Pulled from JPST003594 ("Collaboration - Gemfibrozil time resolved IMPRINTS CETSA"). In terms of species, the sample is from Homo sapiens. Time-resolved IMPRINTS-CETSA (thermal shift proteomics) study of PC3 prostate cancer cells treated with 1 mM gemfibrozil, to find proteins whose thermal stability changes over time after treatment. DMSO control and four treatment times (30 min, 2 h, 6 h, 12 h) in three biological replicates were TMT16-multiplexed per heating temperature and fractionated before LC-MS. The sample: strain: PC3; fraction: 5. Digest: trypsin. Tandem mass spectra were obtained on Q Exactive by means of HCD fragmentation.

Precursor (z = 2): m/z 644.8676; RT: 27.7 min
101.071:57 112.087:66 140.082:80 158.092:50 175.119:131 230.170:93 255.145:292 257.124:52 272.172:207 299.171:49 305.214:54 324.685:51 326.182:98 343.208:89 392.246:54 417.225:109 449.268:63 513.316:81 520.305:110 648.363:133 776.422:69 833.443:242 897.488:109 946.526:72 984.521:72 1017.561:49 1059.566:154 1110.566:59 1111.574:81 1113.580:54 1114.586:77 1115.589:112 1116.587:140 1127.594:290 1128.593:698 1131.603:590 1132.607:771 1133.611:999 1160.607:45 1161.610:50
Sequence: [TMTpro]-SGAQQGLAPR
Confidence: very strong
Other contenders: nothing close
Mods: a TMTpro tag on the N-terminus
Theoretical neutral mass: 1287.7220 Da
Precursor mass error: -1.0 ppm
Intensity explained: 32%
Bond coverage: 9 of 9
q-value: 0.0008
Measured neutral mass: 1287.721 Da
Order not shown by the fragments: none
What each peak is:
255.145 y2-NH3+
833.443 b6+
272.172 y2+
648.363 b4+
175.119 y1+
520.305 b3+
897.488 y9+
326.182 y3-NH3+
343.208 y3+
513.316 y5+
946.526 b7+
776.422 b5+
112.087 Imm-R-NH3
449.268 b2+
101.071 Imm-Q
305.214 whole tag
392.246 b1+
257.124 internal-GAQ
158.092 y1-NH3+
299.171 internal-QGL
1017.561 b8+